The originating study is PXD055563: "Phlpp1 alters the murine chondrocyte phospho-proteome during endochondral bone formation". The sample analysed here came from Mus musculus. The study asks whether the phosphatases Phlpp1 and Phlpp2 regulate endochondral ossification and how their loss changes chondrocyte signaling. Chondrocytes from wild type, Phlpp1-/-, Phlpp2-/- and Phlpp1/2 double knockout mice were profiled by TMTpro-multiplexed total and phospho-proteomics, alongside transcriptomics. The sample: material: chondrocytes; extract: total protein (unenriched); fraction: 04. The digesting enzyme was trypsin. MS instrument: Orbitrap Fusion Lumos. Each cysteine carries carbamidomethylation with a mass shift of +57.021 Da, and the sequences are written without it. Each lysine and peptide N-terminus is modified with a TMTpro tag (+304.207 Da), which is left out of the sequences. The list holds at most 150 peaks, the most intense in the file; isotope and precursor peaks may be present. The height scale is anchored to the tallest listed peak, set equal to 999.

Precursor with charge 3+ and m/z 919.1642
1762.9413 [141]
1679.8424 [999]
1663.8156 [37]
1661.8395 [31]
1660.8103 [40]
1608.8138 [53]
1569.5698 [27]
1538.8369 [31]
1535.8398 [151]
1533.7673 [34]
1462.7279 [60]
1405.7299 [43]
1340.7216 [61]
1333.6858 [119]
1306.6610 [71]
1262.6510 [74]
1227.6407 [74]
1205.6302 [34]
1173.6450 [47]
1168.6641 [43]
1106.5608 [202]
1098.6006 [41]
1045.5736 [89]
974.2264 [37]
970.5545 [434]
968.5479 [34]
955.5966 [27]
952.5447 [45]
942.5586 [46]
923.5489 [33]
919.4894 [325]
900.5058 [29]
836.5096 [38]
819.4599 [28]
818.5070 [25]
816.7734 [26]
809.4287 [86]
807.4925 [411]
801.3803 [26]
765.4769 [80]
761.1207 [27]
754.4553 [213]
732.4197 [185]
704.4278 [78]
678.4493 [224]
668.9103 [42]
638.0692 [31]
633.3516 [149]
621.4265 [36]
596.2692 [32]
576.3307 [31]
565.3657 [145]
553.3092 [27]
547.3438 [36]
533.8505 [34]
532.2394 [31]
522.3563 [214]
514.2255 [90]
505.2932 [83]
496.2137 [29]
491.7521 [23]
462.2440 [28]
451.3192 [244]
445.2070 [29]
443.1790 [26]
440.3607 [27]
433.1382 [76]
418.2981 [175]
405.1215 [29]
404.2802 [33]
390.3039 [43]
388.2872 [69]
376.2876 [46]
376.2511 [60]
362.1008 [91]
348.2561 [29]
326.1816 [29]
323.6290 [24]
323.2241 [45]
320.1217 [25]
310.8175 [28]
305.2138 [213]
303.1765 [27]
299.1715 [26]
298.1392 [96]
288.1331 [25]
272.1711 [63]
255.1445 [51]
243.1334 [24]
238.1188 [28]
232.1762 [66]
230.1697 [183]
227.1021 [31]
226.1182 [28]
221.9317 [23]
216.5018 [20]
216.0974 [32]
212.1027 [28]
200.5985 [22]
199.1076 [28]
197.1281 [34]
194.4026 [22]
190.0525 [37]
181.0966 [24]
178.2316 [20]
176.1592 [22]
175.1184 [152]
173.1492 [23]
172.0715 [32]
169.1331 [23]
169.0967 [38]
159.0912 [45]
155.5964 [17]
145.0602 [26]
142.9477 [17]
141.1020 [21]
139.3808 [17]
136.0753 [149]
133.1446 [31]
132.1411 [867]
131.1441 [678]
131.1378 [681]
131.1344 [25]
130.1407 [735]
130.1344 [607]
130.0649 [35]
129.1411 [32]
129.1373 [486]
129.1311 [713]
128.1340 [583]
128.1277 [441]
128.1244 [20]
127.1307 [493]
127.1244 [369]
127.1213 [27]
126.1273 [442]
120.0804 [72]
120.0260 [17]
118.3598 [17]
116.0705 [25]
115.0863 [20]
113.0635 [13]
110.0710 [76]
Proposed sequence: LFIEYPTGSGNVYSSASGVAK
Confidence: high
Modifications: only the fixed ones
Elemental formula: C113[13C]14H197N25[15N]4O38
Theoretical neutral mass: 2754.4725 Da
Precursor mass error: -0.6 ppm
Matched intensity: 61%
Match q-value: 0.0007
Protein match: Probable E3 ubiquitin-protein ligase IRF2BPL (Irf2bpl, Q8K3X4)
Position in protein: 398-418
Organism: Mus musculus
Order not shown by the fragments: P6-T7, G8-V12, Y13-S14, S17-G18
Ions assigned: 120.0804: F immonium; 126.1273: reporter; 127.1213: reporter; 127.1244: reporter; 127.1307: reporter; 128.1244: reporter; 128.1277: reporter; 128.1340: reporter; 129.1311: reporter; 129.1373: reporter; 129.1411: reporter; 130.1344: reporter; 130.1407: reporter; 131.1344: reporter; 131.1378: reporter; 131.1441: reporter; 132.1411: reporter; 133.1446: reporter; 136.0753: Y immonium; 216.0974: int ASG; 305.2138: whole tag; 390.3039: a(1); 418.2981: b(1); 451.3192: y(1); 514.2255: int PTGSGN; 522.3563: y(2); 565.3657: b(2); 621.4265: y(3); 678.4493: b(3); 765.4769: y(5); 807.4925: b(4); 818.5070: y(6)-H2O; 836.5096: y(6); 923.5489: y(7); 942.5586: a(5); 952.5447: b(5)-H2O; 970.5545: b(5); 1168.6641: b(7); 1173.6450: y(9)